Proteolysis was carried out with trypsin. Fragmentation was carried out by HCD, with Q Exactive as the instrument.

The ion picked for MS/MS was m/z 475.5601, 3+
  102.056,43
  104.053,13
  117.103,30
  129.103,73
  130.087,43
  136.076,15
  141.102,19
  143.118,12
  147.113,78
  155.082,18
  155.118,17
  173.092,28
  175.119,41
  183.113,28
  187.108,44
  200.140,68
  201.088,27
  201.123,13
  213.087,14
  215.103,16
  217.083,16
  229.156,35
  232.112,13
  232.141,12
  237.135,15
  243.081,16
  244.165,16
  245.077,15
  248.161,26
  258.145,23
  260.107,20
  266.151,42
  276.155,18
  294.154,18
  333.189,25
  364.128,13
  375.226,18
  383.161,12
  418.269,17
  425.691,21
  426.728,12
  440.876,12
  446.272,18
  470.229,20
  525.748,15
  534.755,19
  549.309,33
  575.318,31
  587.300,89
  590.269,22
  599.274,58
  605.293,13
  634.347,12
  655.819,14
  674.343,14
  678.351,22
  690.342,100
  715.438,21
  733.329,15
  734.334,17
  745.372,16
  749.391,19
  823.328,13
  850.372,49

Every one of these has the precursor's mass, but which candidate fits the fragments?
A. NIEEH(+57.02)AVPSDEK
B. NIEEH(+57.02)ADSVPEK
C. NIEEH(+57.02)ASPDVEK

C - NIEEH(+57.02)ASPDVEK. The b and y ion matches total 8 for A, 9 for B and 11 for C.

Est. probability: 85%
Peaks accounted for: 587.300 y5; 147.113 y1; 129.103 y1-H2O; 200.140 a2; 599.274 y10++; 102.056 imm. E; 130.087 y1-NH3; 258.145 y2-H2O; 590.269 y10-H2O++; 470.229 y8++; 534.755 y9++; 294.154 y5++; 375.226 y3; 276.155 y2; 745.372 y7; 525.748 y9-H2O++; 733.329 b6-H2O; 655.819 y11++; 674.343 y6